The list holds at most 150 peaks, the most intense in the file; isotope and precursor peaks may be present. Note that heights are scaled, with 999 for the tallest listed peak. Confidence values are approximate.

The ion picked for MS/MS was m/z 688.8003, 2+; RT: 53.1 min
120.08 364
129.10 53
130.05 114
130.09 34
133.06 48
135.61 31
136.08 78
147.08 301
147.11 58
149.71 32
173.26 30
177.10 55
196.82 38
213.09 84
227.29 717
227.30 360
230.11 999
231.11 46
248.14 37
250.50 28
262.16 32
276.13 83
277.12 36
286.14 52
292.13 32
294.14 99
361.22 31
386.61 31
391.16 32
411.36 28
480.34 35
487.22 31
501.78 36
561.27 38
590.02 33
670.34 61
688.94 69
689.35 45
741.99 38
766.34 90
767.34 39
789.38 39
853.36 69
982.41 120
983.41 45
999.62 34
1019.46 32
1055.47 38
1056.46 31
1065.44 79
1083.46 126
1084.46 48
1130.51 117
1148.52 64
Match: M[+15.9949]REWFSETFQ (0.80); or MREW[+15.9949]FSETFQ (0.20)
These differ only in where the modification sits.
Protein: Apolipoprotein C-I (APOC1, P02654)
Position in protein: 64-73
Observed mass: 1375.586 Da
Assigned peaks for the first candidate: 120.08 is imm. F, 130.05 is y1-NH3, 147.08 is y1, 276.13 is y2-H2O, 277.12 is y2-NH3, 294.14 is y2, 766.34 is b5, 767.34 is b5 iso1, 853.36 is b6, 982.41 is b7, 983.41 is b7 iso1, 1019.46 is b8-CH4SO, 1065.44 is b8-H2O, 1083.46 is b8, 1084.46 is b8 iso1

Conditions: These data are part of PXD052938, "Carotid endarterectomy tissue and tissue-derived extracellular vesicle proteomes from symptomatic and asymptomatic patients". Biological source: Homo sapiens. Proteins were proteolysed with trypsin. Run on Orbitrap Exploris 480, fragmented with HCD.